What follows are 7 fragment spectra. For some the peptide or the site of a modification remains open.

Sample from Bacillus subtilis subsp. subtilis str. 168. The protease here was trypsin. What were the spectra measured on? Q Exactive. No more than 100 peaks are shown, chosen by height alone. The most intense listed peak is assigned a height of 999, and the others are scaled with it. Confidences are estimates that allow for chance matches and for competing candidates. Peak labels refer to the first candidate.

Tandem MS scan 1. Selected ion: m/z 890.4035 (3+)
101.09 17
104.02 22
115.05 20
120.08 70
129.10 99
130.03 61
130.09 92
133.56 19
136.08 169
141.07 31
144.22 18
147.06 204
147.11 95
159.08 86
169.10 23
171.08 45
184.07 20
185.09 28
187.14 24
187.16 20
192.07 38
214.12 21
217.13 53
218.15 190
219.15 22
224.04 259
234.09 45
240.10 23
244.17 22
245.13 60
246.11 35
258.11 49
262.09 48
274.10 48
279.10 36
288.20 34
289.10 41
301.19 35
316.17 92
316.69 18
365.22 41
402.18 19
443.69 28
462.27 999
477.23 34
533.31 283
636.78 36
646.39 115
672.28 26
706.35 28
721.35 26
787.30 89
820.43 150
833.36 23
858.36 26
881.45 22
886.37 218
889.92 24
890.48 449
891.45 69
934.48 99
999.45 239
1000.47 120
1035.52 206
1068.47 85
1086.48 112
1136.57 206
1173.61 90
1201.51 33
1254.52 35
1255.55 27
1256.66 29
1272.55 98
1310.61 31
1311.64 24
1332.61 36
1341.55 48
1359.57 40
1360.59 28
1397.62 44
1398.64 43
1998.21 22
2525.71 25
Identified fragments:
147.11	y1 +K
218.15	y2 +A
365.22	y3 +F
462.27	y4 +P
533.31	y5 +A
646.39	y6 +L
820.43	y7 +C[+71.0371]
934.48	y8 +N
1035.52	y9 +T
1136.57	y10 +T
1310.61	y11 +C[+71.0371]
279.10	b2 +YD
672.28	b6
787.30	b7 +D
886.37	b8 +V
443.69	b8^2
999.45	b9 +I
1086.48	b10 +S
1201.51	b11 +N[+0.9840]
1272.55	b12 +A
636.78	b12^2
1359.57	b13 +S
129.10	y1-H2O
130.09	y1-NH3
1068.47	b10-H2O
1254.52	b12-H2O
1341.55	b13-H2O
141.07	AS-H2O internal
159.08	AS internal
169.10	AP internal
217.13	PF-CO internal
234.09	SC[+71.0371]-CO internal
245.13	PF internal
258.11	DAA internal
262.09	SC[+71.0371] internal
274.10	SN[+0.9840]A internal
289.10	NC[+71.0371] internal
316.17	APF internal
402.18	NC[+71.0371]L internal
120.08	imm. F
136.08	imm. Y
Suggested sequence: YDAANHDVISN[+0.9840]ASC[+71.0371]TTNC[+71.0371]LAPFAK, good, 90%
Protein match: Glyceraldehyde-3-phosphate dehydrogenase 1 (gapA, P09124) | Protein positions: 139-162

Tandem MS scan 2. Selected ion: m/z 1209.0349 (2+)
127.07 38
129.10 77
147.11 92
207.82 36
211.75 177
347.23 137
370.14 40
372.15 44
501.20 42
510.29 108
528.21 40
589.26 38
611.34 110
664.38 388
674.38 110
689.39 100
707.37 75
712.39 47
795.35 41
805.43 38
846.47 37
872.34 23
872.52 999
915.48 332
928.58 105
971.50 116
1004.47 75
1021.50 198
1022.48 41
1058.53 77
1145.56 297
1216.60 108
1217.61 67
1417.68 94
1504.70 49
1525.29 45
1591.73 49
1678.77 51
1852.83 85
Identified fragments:
147.11	y1 +K
347.23	y3 +TV
510.29	y4 +Y
611.34	y5 +T
712.39	y6 +T
971.50	y9 +GTT
1058.53	y10 +S
1145.56	y11 +S
1216.60	y12 +A
1417.68	y14 +SN
1504.70	y15 +S
1591.73	y16 +S
1678.77	y17 +S
1852.83	y19 +SS
129.10	y1-H2O
372.15	b5-H2O
Suggested sequence: ASSGSSSSSSSSSNASSGTTTTYTVK at M+1, firm, 99%
Molecular formula: C93H154N28O47 | Calculated mass: 2415.0521 Da | Protein match: Peptidoglycan endopeptidase LytF (lytF, O07532) | Protein positions: 287-312 | Stretches of unproven order: A1-S7, S13-N14, G18-T20, T24-V25

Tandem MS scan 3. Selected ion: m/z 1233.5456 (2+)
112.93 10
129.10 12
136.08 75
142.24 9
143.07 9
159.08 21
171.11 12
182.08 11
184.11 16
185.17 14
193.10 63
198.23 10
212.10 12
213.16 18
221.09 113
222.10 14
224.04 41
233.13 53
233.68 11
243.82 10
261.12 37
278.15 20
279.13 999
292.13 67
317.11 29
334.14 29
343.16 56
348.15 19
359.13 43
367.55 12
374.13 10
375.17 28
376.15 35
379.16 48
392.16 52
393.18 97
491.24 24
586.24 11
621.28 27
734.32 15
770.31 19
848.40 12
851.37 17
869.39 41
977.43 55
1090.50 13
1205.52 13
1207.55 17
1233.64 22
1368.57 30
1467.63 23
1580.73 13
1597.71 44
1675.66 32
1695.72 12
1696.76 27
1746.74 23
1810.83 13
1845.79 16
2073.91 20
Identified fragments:
182.08	y1 +Y
279.13	y2 +P
393.18	y3 +N
1597.71	y14
1696.76	y15 +V
221.09	b2 +GY
292.13	b3 +A
379.16	b4 +S
869.39	b8
1746.74	b16
1845.79	b17 +V
2073.91	b19 +LD
261.12	y2-H2O
375.17	y3-H2O
376.15	y3-NH3
851.37	b8-H2O
193.10	a2
159.08	AS internal
171.11	AV internal
184.11	NP-CO internal
185.17	VL-CO internal
212.10	NP internal
213.16	VL internal
343.16	LDN internal
348.15	SPY internal
392.16	PYM internal
491.24	PYMV internal
136.08	imm. Y
222.10	b2 M+1
Suggested sequence: GYASPYMVTDSDKMEAVLDNPY, good, 90%
Molecular formula: C108H160N24O38S2 | Calculated mass: 2465.0767 Da | Stretches of unproven order: G1-Y2, P5-M7, T9-A16, L18-D19

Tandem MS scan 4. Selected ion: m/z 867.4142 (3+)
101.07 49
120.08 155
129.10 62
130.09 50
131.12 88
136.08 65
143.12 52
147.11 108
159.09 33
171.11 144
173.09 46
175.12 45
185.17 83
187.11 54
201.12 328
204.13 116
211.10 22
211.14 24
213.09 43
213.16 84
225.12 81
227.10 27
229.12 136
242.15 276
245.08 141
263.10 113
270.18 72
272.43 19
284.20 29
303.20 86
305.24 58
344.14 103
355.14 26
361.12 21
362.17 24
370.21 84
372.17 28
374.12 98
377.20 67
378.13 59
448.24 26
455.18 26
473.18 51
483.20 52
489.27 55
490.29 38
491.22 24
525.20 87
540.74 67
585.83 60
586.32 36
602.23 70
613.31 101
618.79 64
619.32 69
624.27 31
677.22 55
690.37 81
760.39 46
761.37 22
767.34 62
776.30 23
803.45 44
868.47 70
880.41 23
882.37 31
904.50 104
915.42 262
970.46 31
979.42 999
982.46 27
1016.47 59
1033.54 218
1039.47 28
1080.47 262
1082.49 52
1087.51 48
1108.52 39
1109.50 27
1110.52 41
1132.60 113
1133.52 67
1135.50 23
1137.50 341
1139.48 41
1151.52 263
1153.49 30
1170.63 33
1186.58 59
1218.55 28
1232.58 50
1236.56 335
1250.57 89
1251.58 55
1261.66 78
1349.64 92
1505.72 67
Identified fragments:
147.11	y1 +K
204.13	y2 +G
303.20	y3 +V
489.27	y5 +GE
767.34	y7 +MM(ox)
882.37	y8 +D
979.42	y9 +P
1080.47	y10 +T
540.74	y10^2
1151.52	y11 +A
1250.57	y12 +V
242.15	b2 +IQ
370.21	b3 +Q
613.31	b5 +GW
760.39	b6 +F
1137.50	b9 +DFD
1236.56	b10 +V
1349.64	b11 +I
129.10	y1-H2O
130.09	y1-NH3
187.11	y2-NH3
1016.47	y10-CH4SO
1087.51	y11-CH4SO
1186.58	y12-CH4SO
1232.58	y12-H2O
225.12	b2-NH3
1218.55	b10-H2O
1109.50	a9
143.12	VA-CO internal
171.11	VA internal
173.09	AT internal
185.17	VI-CO internal
201.12	EV-CO internal
213.09	PD internal
213.16	VI internal
229.12	EV internal
263.10	FD internal
284.20	IVA internal
362.17	FDV internal
372.17	QGW internal
378.13	DFD internal
525.20	FDFD internal
677.22	PDMM(ox)GE internal
101.07	imm. Q
120.08	imm. F
159.09	imm. W
Suggested sequence: IQQGWFDFDVIVATPDMM(ox)GEVGK at M+1, tentative, 60% / IQQGWFDFDVIVATPDM(ox)MGEVGK at M+1, tentative, 40%
Too few site-determining ions to place the modification firmly.
Protein match: Large ribosomal subunit protein uL1 (rplA, Q06797) | Protein positions: 104-126

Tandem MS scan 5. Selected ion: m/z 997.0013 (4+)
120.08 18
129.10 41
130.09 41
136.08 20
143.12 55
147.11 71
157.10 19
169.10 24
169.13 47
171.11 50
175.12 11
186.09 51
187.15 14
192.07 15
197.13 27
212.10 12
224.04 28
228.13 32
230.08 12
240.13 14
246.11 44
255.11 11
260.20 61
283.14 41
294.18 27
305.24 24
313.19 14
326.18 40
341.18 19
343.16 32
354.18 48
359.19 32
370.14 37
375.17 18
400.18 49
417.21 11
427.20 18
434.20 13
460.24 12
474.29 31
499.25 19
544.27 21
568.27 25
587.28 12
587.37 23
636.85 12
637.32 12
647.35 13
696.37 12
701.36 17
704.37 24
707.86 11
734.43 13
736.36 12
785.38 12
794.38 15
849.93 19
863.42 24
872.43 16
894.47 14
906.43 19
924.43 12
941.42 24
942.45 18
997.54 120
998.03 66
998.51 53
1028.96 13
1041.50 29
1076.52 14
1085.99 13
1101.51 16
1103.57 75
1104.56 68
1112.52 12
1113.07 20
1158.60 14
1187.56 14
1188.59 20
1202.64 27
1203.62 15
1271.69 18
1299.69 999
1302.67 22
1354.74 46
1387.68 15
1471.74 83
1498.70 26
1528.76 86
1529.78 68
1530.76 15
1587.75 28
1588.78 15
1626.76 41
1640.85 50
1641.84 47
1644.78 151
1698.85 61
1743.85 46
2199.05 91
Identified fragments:
147.11	y1 +K
260.20	y2 +L
474.29	y4 +DV
587.37	y5 +I
734.43	y6 +F
1103.57	y10
1202.64	y11 +V
1299.69	y12 +P
707.86	y13^2 +D
1471.74	y14 +G
1528.76	y15 +G
1698.85	y17 +GI
849.93	y17^2
246.11	b3 +SGT
359.19	b4 +L
460.24	b5 +T
1187.56	b11
1387.68	b13 +LS
1587.75	b15 +EA
794.38	b15^2
1644.78	b16 +G
1743.85	b17 +V
872.43	b17^2
129.10	y1-H2O
130.09	y1-NH3
1113.07	y23-NH3^2
341.18	b4-H2O
1041.50	b10-H2O
1498.70	b14-H2O
785.38	b15-H2O^2
1626.76	b16-H2O
863.42	b17-H2O^2
143.12	AV-CO internal
157.10	GV internal
169.13	PV-CO internal
171.11	AV internal
186.09	GQ internal
197.13	PV internal
228.13	AGV internal
230.08	GGD internal
343.16	IGGD internal
120.08	imm. F
136.08	imm. Y
Suggested sequence: SGTLTYEAVHQLSEAGVGQSTAVGIGGDPVN(-nh3)GTNFIDVLK, speculative, 35% / SGTLTYEAVHQLSEAGVGQSTAVGIGGDPVNGTN(-nh3)FIDVLK, speculative, 35% / something unlisted, speculative, 30%
Too few site-determining ions to place the modification firmly.

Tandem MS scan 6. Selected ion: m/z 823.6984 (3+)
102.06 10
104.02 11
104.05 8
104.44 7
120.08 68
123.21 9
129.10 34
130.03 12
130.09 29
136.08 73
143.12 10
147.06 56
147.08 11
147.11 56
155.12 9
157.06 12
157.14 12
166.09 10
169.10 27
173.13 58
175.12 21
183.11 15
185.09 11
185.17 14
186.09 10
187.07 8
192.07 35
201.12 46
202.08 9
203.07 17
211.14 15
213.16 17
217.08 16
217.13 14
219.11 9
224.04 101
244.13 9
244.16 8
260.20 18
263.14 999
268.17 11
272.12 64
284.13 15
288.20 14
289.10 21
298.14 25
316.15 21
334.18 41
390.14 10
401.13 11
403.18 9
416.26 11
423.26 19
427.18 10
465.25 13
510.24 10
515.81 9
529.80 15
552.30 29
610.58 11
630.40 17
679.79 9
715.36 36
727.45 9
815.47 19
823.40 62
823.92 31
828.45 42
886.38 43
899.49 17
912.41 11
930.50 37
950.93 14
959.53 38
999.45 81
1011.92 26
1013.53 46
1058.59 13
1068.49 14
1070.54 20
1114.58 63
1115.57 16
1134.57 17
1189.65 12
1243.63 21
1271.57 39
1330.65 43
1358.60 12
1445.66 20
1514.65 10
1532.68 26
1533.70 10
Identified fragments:
166.09	y1 +F
263.14	y2 +P
334.18	y3 +A
886.38	b8
999.45	b9 +I
1271.57	b12 +SNA
1358.60	b13 +S
1011.92	b18^2
1068.49	b10-H2O
169.10	AP internal
173.13	IS-CO internal
183.11	IS-H2O internal
185.17	VI-CO internal
186.09	AN internal
187.07	DA internal
201.12	IS internal
202.08	SN internal
213.16	VI internal
289.10	NC[+71.0371] internal
465.25	HDVI internal
120.08	imm. F
136.08	imm. Y
Suggested sequence: YDAANHDVISNASC[+71.0371]TTNC[+71.0371]LAPF, good, 90%
Protein match: Glyceraldehyde-3-phosphate dehydrogenase 1 (gapA, P09124) | Protein positions: 139-160

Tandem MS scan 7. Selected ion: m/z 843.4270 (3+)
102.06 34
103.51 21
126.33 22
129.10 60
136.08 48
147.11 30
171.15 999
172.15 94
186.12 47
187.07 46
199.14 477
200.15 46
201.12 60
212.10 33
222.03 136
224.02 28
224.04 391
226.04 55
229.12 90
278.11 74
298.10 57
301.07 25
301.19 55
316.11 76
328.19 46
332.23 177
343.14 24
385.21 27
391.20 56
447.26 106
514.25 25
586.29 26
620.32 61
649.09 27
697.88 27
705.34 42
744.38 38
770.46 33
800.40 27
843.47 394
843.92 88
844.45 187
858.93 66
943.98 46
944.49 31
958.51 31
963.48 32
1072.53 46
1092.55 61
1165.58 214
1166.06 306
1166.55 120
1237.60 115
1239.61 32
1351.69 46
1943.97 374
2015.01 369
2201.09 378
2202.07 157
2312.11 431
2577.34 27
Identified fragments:
147.11	y1 +K
332.23	y3 +GK
447.26	y4 +N(deam)
705.34	y6 +EE
1237.60	y11
744.38	y13^2 +HI
858.93	y15^2 +TQ
943.98	y17^2 +GI
1943.97	y18 +G
2015.01	y19 +A
1072.53	y20^2 +E
2201.09	y21 +G
1165.58	y22^2 +E
199.14	b2 +VV
328.19	b3 +E
385.21	b4 +G
514.25	b5 +E
129.10	y1-H2O
963.48	y18-H2O^2
1092.55	y21-NH3^2
2312.11	y22-H2O
171.15	a2
186.12	GK internal
187.07	EG internal
201.12	VE-CO internal
229.12	VE internal
298.10	EGE-H2O internal
316.11	EGE internal
102.06	imm. E
136.08	imm. Y
172.15	a2 M+1
200.15	b2 M+1
944.49	y17^2 M+1
Suggested sequence: VVEGEAGGITQHIGAYQIEEN(deam)GKK, firm, 99%
Molecular formula: C109H174N30O39 | Calculated mass: 2527.2554 Da | Protein match: Translation initiation factor IF-2 (infB, P17889) | Protein positions: 244-267 | Stretches of unproven order: G8-I9, T10-Q11, H12-I13, G14-I18, G22-K23